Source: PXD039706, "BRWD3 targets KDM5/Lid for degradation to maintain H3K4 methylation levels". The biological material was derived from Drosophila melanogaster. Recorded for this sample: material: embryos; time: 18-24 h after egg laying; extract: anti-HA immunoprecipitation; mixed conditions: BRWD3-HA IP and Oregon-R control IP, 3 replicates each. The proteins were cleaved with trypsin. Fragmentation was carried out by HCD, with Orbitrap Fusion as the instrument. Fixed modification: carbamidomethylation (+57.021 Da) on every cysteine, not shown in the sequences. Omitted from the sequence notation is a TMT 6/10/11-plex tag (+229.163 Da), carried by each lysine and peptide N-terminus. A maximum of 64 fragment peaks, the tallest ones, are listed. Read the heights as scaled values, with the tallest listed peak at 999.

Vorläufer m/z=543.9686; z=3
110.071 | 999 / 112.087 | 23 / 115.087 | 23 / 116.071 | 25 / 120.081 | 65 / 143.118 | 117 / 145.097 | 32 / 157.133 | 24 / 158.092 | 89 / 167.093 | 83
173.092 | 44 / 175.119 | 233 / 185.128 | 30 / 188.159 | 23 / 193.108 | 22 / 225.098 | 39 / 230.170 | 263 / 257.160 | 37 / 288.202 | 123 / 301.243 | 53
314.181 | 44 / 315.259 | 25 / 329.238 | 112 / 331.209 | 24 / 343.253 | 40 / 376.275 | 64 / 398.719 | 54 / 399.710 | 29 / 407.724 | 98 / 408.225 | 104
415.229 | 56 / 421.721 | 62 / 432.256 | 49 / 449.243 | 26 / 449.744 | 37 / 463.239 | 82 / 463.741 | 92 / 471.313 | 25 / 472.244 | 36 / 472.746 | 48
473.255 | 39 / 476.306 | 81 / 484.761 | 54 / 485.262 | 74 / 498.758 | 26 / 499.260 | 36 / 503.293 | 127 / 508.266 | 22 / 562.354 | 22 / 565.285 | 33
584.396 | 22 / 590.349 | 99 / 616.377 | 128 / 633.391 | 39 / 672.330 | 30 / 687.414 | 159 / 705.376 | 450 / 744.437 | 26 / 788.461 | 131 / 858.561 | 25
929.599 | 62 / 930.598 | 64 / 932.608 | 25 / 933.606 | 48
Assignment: VFNDHTALATGVR - 0.99
Explained intensity: 70%; Bond coverage: 11 of 12; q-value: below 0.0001; Source protein: Pre-mRNA-processing factor 19 (Prp19, Q7KLW9); Position in protein: 470-482; Protein's organism: Drosophila melanogaster; Order not shown by the fragments: G11-V12
Fragment annotation:
110.071 | 999 imm(H) / 112.087 | 23 imm(R-NH3) / 115.087 | 23 unknown / 116.071 | 25 unknown / 120.081 | 65 imm(F) / 143.118 | 117 unknown / 145.097 | 32 int(TA-CO) / 157.133 | 24 int(AL-CO) / 158.092 | 89 y1-NH3 / 167.093 | 83 unknown
173.092 | 44 int(TA) / 175.119 | 233 y1 / 185.128 | 30 int(AL) / 188.159 | 23 unknown / 193.108 | 22 unknown / 225.098 | 39 unknown / 230.170 | 263 whole tag / 257.160 | 37 y2-NH3 / 288.202 | 123 unknown / 301.243 | 53 a1
314.181 | 44 y3-NH3 / 315.259 | 25 unknown / 329.238 | 112 b1 / 331.209 | 24 y3 / 343.253 | 40 unknown / 376.275 | 64 unknown / 398.719 | 54 unknown / 399.710 | 29 unknown / 407.724 | 98 unknown / 408.225 | 104 unknown
415.229 | 56 y4-NH3 / 421.721 | 62 b5 2+ / 432.256 | 49 y4 / 449.243 | 26 unknown / 449.744 | 37 unknown / 463.239 | 82 b6-H2O 2+ / 463.741 | 92 b6-H2O 2+ iso1 / 471.313 | 25 unknown / 472.244 | 36 b6 2+ / 472.746 | 48 unknown
473.255 | 39 unknown / 476.306 | 81 b2 / 484.761 | 54 unknown / 485.262 | 74 unknown / 498.758 | 26 b7-H2O 2+ / 499.260 | 36 unknown / 503.293 | 127 y5 / 508.266 | 22 unknown / 562.354 | 22 a3 / 565.285 | 33 unknown
584.396 | 22 unknown / 590.349 | 99 b3 / 616.377 | 128 y6 / 633.391 | 39 unknown / 672.330 | 30 unknown / 687.414 | 159 y7 / 705.376 | 450 b4 / 744.437 | 26 unknown / 788.461 | 131 y8 / 858.561 | 25 unknown
929.599 | 62 unknown / 930.598 | 64 unknown / 932.608 | 25 unknown / 933.606 | 48 unknown